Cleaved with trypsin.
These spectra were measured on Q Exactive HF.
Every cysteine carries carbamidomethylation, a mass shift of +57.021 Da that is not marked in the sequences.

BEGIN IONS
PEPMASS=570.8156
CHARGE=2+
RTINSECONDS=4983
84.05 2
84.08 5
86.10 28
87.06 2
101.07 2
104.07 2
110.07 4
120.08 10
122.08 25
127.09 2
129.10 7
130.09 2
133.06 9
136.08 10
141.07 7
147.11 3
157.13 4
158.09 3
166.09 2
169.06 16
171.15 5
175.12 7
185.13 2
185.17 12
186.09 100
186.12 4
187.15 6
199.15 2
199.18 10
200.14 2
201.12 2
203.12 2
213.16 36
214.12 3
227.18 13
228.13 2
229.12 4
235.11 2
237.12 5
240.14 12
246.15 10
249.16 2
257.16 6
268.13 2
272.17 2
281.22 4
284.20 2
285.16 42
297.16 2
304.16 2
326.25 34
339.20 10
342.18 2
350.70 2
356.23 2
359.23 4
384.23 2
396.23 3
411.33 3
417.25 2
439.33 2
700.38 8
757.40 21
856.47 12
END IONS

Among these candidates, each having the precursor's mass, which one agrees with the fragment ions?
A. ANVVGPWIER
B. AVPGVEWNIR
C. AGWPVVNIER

A fits best. Matching the b and y ions to the spectrum gives 10 for A, 1 for B and 3 for C.

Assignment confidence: 99%
Identified fragments:
84.05	Imm-E-H2O
86.10	Imm-L/I
87.06	Imm-N
158.09	a(2)
169.06	b(2)-NH3
171.15	internal VV-CO
175.12	y(1)
186.09	b(2)
199.15	internal VV
214.12	internal NV
257.16	a(3)
268.13	b(3)-NH3
285.16	b(3)
304.16	y(2)
342.18	y(5)-NH3++
350.70	y(5)++
356.23	a(4)
384.23	b(4)
417.25	y(3)
700.38	y(5)
757.40	y(6)
856.47	y(7)